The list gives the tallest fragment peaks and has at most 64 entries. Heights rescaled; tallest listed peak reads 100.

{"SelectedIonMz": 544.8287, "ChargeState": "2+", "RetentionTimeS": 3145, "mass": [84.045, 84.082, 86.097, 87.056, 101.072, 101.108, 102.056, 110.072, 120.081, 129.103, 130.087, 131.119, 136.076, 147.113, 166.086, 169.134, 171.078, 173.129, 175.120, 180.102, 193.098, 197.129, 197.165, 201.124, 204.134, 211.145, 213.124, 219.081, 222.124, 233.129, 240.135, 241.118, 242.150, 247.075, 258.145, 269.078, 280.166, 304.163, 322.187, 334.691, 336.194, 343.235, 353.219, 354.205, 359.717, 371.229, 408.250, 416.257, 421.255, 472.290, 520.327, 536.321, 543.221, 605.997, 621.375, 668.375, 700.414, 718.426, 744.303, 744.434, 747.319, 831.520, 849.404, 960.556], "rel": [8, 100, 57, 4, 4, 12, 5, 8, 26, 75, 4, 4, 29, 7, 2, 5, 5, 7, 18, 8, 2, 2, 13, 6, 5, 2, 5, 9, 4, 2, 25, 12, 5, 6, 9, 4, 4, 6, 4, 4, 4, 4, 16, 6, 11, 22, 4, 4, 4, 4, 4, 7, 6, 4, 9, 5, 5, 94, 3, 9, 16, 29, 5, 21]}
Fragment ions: E-H2O immonium = 84.045, K-NH3 immonium = 84.082, L/I immonium = 86.097, a1 = 101.108, E immonium = 102.056, F immonium = 120.081, int TV-CO = 173.129, y1 = 175.120, int TV = 201.124, int LP = 211.145, b2-H2O = 240.135, b2-NH3 = 241.118, b2 = 258.145, y2 = 322.187, a3 = 343.235, b3-H2O = 353.219, b3-NH3 = 354.205, y6²⁺ = 359.717, b3 = 371.229, y7²⁺ = 416.257, y3 = 421.255, y4 = 520.327, precursor-NH3²⁺ = 536.321, y5 = 621.375, y6-H2O = 700.414, y6 = 718.426, y7 = 831.520, y8 = 960.556
Sequences that fit:
1. KELPTVVFR: 99%
Modifications: none
Error: +3.5 ppm
Matched intensity: 65%
Source protein: Guanine nucleotide-binding protein-like 3 (GNL3, Q9BVP2)
Position in protein: 197-205
Species: Homo sapiens
Residues whose order the peaks leave open: none

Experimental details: The analysed material came from Homo sapiens. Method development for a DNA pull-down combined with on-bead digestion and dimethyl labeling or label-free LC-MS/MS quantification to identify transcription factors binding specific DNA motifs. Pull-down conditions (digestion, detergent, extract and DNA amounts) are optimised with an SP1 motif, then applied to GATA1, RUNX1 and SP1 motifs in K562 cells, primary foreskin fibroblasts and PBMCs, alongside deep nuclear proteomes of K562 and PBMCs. Recorded for this sample: treatment: SP1 motif DNA; method: label-free; digestion: trypsin and LysC. The protein sample was treated with trypsin for digestion. Peptide fragmentation: HCD.